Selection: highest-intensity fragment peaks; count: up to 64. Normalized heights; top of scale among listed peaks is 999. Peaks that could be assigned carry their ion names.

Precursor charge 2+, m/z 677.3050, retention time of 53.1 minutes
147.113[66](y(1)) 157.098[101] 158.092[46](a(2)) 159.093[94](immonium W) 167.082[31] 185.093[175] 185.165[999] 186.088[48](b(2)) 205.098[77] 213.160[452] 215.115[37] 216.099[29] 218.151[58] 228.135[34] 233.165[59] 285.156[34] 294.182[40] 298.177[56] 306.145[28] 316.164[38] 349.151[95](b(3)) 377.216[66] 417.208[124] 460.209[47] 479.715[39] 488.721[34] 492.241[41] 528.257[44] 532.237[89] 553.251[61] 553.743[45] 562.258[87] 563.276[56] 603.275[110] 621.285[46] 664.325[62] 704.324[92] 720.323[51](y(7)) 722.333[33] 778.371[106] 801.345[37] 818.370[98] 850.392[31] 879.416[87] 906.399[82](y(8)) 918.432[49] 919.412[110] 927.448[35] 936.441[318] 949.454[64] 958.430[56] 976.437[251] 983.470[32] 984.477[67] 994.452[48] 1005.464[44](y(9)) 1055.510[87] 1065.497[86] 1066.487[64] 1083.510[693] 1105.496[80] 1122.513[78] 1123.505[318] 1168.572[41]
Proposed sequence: NAYVWTQGDDGK (fairly confident, 90%)
PTMs: none | Formula: C59H84N16O21 | Theoretical neutral mass: 1352.5997 Da | Intensity explained: 8% | Cleavages seen: 5 of 11 | Protein match: Actin-related protein 2/3 complex subunit (sop2, Q5S745) | Residues: 78-89 | Observed mass: 1352.595 Da

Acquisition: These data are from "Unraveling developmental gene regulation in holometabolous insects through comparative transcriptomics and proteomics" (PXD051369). Organism: Bombyx mori. Recorded for this sample: material: whole animal; time: pupa, day 3 post-pupation; stage: pupa. Protein cleavage by trypsin. Which instrument and fragmentation? Orbitrap Exploris 480 and HCD.